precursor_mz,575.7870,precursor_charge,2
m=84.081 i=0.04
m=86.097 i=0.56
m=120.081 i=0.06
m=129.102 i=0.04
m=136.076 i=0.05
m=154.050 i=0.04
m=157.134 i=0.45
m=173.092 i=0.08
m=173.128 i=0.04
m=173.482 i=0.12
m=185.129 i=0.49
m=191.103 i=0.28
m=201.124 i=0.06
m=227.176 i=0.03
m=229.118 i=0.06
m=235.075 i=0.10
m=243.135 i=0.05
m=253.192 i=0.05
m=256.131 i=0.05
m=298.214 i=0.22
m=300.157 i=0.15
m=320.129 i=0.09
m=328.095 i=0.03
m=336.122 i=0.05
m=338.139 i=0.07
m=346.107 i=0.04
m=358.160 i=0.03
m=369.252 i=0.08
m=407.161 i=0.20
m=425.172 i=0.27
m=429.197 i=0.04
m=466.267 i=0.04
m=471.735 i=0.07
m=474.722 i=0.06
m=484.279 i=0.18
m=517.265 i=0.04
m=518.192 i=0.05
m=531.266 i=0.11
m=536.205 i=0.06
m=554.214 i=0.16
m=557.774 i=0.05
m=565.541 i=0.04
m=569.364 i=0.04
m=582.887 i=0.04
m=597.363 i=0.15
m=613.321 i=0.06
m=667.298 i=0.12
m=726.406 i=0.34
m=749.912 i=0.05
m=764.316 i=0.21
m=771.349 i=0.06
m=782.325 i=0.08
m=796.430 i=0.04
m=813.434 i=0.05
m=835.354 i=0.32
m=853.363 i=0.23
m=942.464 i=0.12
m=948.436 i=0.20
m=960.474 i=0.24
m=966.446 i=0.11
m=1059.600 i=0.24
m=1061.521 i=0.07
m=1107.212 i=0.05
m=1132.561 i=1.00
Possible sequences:
1. ALIADLESM[Oxidation]TA, almost certain
Elemental formula: C48H83N11O19S
Monoisotopic mass: 1149.5587 Da
Intensity explained: 71%
Bonds covered: 9 of 10
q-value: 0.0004
From protein: Dysbindin (DTNBP1, Q96EV8)
Organism: Homo sapiens
Measured neutral mass: 1149.559 Da
Peak assignments: Imm-L/I at 86.097; a2 at 157.134; y2-H2O at 173.092; b2 at 185.129; y2 at 191.103; int(DL-CO) at 201.124; int(LI) at 227.176; int(DL) at 229.118; int(SM[Oxidation]) at 235.075; int(LE) at 243.135; b3 at 298.214; int(IAD) at 300.157; y3-H2O at 320.129; int(SM[Oxidation]T) at 336.122; y3 at 338.139; int(DLE) at 358.160; b4 at 369.252; y4-H2O at 407.161; y4 at 425.172; int(ADLE) at 429.197; b5-H2O at 466.267; b5 at 484.279; y5-H2O at 536.205; y5 at 554.214; a6 at 569.364; b6 at 597.363; y6 at 667.298; b7 at 726.406; y7-H2O at 764.316; y7 at 782.325; b8 at 813.434; y8-H2O at 835.354; y8 at 853.363; b9-H2O at 942.464; y9-H2O at 948.436; b9 at 960.474; y9 at 966.446; b10 at 1061.521

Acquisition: Source species: Homo sapiens. Sample details: run type: fraction series; strain: SK-N-MC expressing HLA-A*02:01; material: cells; health: Ewing sarcoma; treatment: untreated; extract: HLA class I peptides (bb7.2 immunoprecipitation); fraction: 2. Protease: none. The instrument used was Orbitrap Fusion.